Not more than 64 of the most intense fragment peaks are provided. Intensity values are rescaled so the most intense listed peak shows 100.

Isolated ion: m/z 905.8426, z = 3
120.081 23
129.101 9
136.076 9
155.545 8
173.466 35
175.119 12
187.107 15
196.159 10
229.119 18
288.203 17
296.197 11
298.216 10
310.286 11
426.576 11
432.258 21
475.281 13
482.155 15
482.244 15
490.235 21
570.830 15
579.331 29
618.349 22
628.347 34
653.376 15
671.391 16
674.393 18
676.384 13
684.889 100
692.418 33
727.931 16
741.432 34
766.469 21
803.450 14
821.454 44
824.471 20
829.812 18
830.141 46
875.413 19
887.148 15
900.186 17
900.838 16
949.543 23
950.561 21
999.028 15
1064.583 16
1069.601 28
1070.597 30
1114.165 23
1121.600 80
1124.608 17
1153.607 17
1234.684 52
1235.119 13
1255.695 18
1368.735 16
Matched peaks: 175.119 y1 | 432.258 y4 | 579.331 y5 | 692.418 y6 | 821.454 y7 | 949.543 y8 | 475.281 y8^2+ | 1064.583 y9 | 1121.600 y10 | 1234.684 y11 | 674.393 y12^2+ | 829.812 y21^3+ | 229.119 b2 | 490.235 b4 | 1069.601 b9 | 1255.695 b10 | 628.347 b10^2+ | 684.889 b11^2+ | 741.432 b12^2+ | 803.450 y7-18 | 676.384 b11-17^2+ | 900.186 parent-17^3+ | 120.081 immonium F | 830.141 y21^3+ 13C | 1070.597 b9 13C
Candidates: {"LDNFINRPVK(cm)LIIGDKEIFGISR": 0.75}
Observed mass: 2714.506 Da

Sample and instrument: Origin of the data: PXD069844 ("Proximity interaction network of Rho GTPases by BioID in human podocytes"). The biological material was derived from Homo sapiens. Conditions of this sample: material: immortalized podocytes, streptavidin pulldown. Digestion of the proteins employed trypsin. The measurements were made on Orbitrap Fusion.